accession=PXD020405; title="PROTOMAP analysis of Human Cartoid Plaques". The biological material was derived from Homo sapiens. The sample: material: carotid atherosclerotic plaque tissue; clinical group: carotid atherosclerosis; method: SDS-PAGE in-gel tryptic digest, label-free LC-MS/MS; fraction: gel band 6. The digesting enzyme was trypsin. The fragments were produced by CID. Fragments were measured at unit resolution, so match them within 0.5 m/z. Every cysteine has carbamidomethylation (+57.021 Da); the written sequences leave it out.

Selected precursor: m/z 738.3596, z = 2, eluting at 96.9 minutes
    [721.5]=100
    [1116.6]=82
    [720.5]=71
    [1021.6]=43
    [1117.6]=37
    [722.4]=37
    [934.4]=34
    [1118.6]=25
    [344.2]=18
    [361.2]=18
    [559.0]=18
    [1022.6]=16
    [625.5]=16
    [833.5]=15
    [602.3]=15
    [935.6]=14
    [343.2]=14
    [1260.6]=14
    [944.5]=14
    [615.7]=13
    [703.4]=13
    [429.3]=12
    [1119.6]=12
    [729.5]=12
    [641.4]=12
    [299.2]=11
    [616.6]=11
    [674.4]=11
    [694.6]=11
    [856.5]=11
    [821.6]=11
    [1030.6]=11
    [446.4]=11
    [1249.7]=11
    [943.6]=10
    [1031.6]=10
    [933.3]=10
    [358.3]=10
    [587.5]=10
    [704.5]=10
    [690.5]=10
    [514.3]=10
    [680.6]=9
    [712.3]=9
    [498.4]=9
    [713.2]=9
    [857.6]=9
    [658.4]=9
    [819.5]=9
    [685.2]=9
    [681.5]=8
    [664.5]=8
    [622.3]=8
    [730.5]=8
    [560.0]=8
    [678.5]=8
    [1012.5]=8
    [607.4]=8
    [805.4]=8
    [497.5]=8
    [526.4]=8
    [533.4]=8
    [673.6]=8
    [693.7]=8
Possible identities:
1. [+27.9949]-GNVFSSPTAAGTPNK (prob. 35%)
Observed mass: 1474.705 Da
Identified fragments:
299.2,b(3)
358.3,y(3)
446.4,b(4)
498.4,y(5)-18
533.4,b(5)
587.5,y(6)
602.3,b(6)-18
658.4,y(7)
729.5,precursor-18(2+)
856.5,y(9)
943.6,y(10)
1012.5,y(11)-18
1030.6,y(11)